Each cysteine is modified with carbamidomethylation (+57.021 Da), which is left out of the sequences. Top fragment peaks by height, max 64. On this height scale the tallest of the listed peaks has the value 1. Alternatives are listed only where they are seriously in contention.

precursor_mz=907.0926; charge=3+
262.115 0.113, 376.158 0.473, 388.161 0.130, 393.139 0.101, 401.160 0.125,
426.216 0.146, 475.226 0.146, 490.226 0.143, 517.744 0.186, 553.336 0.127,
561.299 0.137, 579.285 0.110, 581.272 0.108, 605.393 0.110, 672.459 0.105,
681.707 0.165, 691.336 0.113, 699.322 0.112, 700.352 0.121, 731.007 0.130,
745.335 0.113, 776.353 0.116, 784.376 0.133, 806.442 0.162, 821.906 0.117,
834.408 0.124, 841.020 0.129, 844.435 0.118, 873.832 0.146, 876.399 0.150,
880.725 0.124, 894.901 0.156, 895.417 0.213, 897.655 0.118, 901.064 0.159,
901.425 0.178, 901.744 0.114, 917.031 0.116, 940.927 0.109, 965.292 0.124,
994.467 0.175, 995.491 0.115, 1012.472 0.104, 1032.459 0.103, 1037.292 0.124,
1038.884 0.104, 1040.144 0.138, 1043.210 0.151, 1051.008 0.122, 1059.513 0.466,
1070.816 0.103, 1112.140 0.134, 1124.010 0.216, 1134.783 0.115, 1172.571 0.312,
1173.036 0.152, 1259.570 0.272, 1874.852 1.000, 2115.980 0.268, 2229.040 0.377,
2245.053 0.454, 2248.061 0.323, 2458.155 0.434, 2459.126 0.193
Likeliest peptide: NFNVEQISGYWFSIAEASDEREK
Match probability: 0.99
PTMs: none | Formula: C121H175N31O41 | Calculated monoisotopic mass: 2718.2562 Da | Intensity explained: 38% | Cleavages seen: 11 of 22 | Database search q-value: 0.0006 | Protein: Major urinary protein 21 (Mup21, Q80YX8) | Location: 28-50 | Precursor neutral mass: 2718.256 Da
Assignments:
262.115,b2
376.158,b3
475.226,b4
517.744,y9++
561.299,y4
691.336,y12++
745.335,y6-H2O
784.376,y13++
834.408,y7
901.425,precursor-NH3+++
994.467,y17++
1172.571,y20++
1874.852,y16
2115.980,y18
2245.053,y19
2458.155,y21

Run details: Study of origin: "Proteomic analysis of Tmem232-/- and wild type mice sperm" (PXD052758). Sample source (organism): Mus musculus. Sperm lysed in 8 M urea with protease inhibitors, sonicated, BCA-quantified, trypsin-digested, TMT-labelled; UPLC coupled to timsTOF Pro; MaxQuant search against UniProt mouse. Recorded for this sample: material: sperm from caudal epididymis; time: 8 weeks old; multiplexed genotypes: Tmem232 knockout and wild type. Protease used: trypsin. Note that the instrument was timsTOF Pro. Fragment m/z values are singly charged equivalents where a charge could be assigned, and as recorded otherwise.